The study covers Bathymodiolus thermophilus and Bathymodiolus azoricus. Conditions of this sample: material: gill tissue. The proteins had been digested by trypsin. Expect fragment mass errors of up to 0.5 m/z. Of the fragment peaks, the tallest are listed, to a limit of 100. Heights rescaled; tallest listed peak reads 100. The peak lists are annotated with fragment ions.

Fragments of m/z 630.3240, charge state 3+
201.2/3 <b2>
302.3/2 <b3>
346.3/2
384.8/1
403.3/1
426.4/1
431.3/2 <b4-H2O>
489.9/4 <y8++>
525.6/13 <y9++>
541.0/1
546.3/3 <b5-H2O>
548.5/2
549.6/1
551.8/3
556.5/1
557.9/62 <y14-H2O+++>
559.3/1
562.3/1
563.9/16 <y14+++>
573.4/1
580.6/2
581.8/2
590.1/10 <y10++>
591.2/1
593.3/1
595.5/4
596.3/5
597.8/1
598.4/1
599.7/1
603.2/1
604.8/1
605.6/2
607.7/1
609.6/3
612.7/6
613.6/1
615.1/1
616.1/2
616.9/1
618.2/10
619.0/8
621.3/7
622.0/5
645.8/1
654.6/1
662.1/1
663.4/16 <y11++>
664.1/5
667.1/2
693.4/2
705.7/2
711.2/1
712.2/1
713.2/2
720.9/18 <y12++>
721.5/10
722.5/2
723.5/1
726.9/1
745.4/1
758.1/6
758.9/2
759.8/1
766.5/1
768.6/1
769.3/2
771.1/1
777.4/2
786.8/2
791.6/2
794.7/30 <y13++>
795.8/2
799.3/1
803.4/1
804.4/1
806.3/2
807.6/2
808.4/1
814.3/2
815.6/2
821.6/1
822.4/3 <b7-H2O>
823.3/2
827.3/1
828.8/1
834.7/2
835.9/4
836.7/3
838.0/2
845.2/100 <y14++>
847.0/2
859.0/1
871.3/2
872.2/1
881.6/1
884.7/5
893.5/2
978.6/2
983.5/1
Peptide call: SLTFDFEAPLTQLHNR 99%
Molecular formula: C85H129N23O26
Calculated monoisotopic mass: 1887.9479 Da
Explained intensity: 60%
Cleavages seen: 7 of 15
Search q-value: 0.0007
Measured neutral mass: 1887.950 Da
Residues the ladder does not order: S1-L2, P9-R16